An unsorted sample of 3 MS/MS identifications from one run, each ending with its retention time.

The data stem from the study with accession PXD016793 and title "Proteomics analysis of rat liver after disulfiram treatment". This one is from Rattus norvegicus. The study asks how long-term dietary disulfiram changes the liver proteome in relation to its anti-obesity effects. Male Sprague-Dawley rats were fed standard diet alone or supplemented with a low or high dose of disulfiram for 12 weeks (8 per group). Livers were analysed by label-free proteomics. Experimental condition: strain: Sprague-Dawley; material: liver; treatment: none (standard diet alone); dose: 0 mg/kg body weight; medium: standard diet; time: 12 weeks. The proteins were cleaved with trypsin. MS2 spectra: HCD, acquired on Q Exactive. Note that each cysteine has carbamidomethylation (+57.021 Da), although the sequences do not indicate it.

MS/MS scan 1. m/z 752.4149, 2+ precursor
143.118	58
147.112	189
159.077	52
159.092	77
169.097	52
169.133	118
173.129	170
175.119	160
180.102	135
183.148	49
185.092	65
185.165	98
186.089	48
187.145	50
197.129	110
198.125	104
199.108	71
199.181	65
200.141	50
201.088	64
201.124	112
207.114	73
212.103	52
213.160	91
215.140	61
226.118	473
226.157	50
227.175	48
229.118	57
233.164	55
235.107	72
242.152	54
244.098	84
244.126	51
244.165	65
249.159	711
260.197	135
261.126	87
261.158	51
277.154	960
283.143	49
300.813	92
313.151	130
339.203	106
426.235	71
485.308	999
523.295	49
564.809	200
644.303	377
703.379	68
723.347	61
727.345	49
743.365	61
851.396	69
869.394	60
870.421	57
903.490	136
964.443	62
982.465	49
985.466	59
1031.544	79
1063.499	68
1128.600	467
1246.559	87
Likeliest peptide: LYVPQSLW[Dioxidation]PQIK
Probability: 90%
Peaks accounted for:
y4: 485.31
b2: 277.15
a2: 249.16
PQ internal: 226.12
y9: 1128.60
PQSLW[Dioxidation] internal: 644.30
y9++: 564.81
y1: 147.11
SL-CO internal: 173.13
y7: 903.49
y2: 260.20
PQS internal: 313.15
VP-CO internal: 169.13
SL internal: 201.12
VP internal: 197.13
PQI internal: 339.20
PQ-CO internal: 198.13
y8: 1031.54
imm. W: 159.09
PQSL internal: 426.24
y5: 703.38
QI internal: 242.15
Eluted at 113.1 min

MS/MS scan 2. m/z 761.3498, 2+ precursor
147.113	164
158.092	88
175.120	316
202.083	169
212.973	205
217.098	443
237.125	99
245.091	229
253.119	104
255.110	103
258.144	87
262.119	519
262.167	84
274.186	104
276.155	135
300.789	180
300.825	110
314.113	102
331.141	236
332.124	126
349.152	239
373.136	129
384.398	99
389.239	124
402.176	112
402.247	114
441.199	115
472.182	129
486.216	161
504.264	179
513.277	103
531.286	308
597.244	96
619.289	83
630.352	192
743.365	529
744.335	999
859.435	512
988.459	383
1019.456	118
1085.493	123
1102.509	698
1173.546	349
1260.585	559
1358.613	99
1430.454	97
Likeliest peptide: FNSANEDNVT[Formyl]QVR
Probability: 90%
Peaks accounted for:
y9: 1102.51
y11: 1260.59
b2: 262.12
y7: 859.44
y8: 988.46
y10: 1173.55
y1: 175.12
y4: 531.29
b3: 349.15
b3-H2O: 331.14
b2-NH3: 245.09
y5: 630.35
NS internal: 202.08
y8-NH3++: 486.22
b3-NH3: 332.12
y9-NH3: 1085.49
y3: 402.25
b4-H2O: 402.18
y2: 274.19
y4-H2O: 513.28
y1-NH3: 158.09
Eluted at 57.4 min

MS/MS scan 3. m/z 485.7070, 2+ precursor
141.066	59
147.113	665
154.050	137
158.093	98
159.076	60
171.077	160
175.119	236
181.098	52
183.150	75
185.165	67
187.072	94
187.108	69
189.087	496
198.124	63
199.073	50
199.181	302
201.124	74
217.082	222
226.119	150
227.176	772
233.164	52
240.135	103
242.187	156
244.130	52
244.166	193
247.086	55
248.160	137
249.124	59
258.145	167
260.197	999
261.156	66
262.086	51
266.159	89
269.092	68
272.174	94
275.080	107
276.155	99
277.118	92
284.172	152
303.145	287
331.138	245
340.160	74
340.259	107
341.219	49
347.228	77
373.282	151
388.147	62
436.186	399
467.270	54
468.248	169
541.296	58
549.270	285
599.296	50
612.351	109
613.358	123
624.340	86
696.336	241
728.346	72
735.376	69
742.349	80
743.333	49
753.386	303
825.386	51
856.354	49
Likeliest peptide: NCFICEK
Probability: 99%
Peaks accounted for:
y1: 147.11
y3: 436.19
y4: 549.27
y5: 696.34
y2-H2O: 258.15
b2: 275.08
y2: 276.16
y5-NH3++: 340.16
a2: 247.09
Eluted at 48.2 min